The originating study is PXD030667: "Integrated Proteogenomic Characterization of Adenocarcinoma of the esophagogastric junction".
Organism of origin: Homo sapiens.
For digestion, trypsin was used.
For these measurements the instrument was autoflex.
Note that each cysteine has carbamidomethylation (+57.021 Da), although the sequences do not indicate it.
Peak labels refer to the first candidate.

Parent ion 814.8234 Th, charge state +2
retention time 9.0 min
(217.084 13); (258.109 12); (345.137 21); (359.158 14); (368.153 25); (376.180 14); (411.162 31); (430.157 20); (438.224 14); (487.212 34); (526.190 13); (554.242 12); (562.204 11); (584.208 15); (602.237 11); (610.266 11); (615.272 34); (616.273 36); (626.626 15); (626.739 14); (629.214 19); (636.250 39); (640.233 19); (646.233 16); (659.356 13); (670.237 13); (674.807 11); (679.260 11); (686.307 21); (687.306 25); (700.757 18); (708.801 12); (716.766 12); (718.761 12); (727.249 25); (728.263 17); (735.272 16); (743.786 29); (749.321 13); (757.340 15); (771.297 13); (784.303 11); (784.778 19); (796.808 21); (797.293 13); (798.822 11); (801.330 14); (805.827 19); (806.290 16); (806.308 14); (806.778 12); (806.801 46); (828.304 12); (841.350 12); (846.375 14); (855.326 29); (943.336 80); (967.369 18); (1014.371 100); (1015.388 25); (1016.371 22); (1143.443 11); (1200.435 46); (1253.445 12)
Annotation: 411.162 -> y3, 526.190 -> y4, 640.233 -> y6, 828.304 -> y8, 943.336 -> y9, 1014.371 -> y10, 743.786 -> y14^2, 359.158 -> b4, 487.212 -> b5, 615.272 -> b6, 686.307 -> b7, 801.330 -> b8, 626.739 -> y12-H2O^2, 735.272 -> y14-NH3^2, 784.303 -> b8-NH3, 805.827 -> prec-H2O^2, 806.308 -> prec-NH3^2, 345.137 -> int. SEQ
Proposed sequence: AASEQQADTSGGDS(+79.97)PK [99%]
PTMs: phosphorylation on S14
Cleavages seen: 9 of 15
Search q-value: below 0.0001
Protein match: Forkhead box protein K1 (FOXK1, P85037)
Position in protein: 286-301
Stretches of unproven order: S3-E4, T9-S10, S14-K16